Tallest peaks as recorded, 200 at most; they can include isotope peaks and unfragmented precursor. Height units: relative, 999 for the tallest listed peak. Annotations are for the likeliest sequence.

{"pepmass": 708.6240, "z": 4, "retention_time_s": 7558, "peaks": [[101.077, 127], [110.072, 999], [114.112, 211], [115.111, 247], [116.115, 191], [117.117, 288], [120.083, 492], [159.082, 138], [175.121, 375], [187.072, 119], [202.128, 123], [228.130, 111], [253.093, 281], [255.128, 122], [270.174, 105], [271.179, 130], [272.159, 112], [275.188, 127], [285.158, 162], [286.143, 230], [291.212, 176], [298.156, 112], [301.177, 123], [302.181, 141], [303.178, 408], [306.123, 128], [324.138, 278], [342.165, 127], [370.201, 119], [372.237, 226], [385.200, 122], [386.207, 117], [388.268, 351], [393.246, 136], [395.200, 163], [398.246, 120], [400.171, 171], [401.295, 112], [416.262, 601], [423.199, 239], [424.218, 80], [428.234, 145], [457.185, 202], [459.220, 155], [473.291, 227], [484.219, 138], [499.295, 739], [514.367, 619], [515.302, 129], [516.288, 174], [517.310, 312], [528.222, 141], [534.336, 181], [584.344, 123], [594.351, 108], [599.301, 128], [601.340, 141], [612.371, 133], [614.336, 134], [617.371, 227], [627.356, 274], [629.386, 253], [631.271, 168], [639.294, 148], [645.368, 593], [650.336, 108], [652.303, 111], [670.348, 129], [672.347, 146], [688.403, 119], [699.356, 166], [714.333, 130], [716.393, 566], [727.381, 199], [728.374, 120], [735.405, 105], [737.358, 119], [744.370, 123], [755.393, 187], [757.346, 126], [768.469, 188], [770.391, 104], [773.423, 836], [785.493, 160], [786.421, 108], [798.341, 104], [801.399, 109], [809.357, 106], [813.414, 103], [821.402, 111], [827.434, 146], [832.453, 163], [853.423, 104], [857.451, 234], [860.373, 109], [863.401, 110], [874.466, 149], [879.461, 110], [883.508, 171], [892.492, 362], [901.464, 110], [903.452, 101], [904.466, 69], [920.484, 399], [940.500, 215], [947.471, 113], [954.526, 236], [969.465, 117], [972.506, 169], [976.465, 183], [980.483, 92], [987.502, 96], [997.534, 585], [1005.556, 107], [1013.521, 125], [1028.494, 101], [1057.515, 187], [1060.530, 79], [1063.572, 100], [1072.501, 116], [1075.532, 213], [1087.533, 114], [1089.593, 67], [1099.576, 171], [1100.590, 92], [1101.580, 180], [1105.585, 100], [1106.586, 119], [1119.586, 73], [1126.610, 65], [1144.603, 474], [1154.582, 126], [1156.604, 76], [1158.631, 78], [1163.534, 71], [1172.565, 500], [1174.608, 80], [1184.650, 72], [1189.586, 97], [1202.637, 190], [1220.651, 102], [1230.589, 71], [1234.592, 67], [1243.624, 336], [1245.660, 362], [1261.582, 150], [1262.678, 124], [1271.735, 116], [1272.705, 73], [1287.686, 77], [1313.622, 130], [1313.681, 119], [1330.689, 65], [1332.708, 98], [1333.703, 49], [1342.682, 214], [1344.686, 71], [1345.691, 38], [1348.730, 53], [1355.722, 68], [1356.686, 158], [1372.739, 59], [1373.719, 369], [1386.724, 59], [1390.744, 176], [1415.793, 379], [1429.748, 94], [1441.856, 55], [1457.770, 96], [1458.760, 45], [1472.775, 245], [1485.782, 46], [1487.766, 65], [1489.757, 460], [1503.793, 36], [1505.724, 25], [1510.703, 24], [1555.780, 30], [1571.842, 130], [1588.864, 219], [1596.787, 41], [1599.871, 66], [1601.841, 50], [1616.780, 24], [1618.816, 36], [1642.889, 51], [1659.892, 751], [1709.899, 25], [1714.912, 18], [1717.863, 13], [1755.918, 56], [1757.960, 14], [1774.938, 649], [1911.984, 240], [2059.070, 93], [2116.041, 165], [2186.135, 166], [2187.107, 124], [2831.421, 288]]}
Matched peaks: 175.121 = y1, 514.367 = y4, 629.386 = y5, 785.493 = y6, 393.246 = y6^2+, 1262.678 = y11, 1390.744 = y12, 1588.864 = y14, 1659.892 = y15, 1774.938 = y16, 1911.984 = y17, 2059.070 = y18, 2116.041 = y19, 2187.107 = y20, 202.128 = b1, 303.178 = b2, 416.262 = b3, 517.310 = b4, 645.368 = b5, 716.393 = b6, 773.423 = b7, 920.484 = b8, 1172.565 = b10, 1243.624 = b11, 1342.682 = b12, 271.179 = y2-NH3, 612.371 = y5-NH3, 768.469 = y6-NH3, 883.508 = y7-NH3, 940.500 = y8-NH3, 997.534 = y9-NH3, 1144.603 = y10-NH3, 1245.660 = y11-NH3, 1372.739 = y12-H2O, 1373.719 = y12-NH3, 1472.775 = y13-NH3, 1571.842 = y14-NH3, 786.421 = y14-NH3^2+, 1642.889 = y15-NH3, 879.461 = y16-NH3^2+, 398.246 = b3-H2O, 499.295 = b4-H2O, 627.356 = b5-H2O, 903.452 = b8-NH3, 1154.582 = b10-H2O, 827.434 = b15-NH3^2+, 275.188 = a2, 388.268 = a3, 617.371 = a5, 688.403 = a6, 892.492 = a8, 228.130 = int VQ, 253.093 = int HD, 110.072 = immonium H, 120.083 = immonium F, 114.112 = tag reporter, 115.111 = tag reporter, 116.115 = tag reporter, 117.117 = tag reporter
Call: (itraq4)-GTLTQAGFHDAVVQTFGGDRDLLIR (prob. 0.99)
Formula: C122[13C]3H199N36[15N]O38
Calculated monoisotopic mass: 2830.4848 Da
Precursor error: -6.3 ppm
Bonds covered: 18 of 24
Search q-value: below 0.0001
Protein match: Protein-export membrane protein SecF (secF, A0A2W1K0D9)
Protein positions: 66-90
Protein's organism: Acidithiobacillus ferrooxidans
Measured neutral mass: 2830.467 Da

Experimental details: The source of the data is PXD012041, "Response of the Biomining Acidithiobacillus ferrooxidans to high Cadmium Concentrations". Material from Acidithiobacillus ferrooxidans ATCC 53993 was analysed. Sample details: strain: ATCC 53993; material: cells; itraq mix: control (114), adapted to 100 mM CdSO4 (115), 60 min shock in 75 mM CdSO4 (116). Proteins were subjected to digestion with trypsin. Recorded on TripleTOF 5600.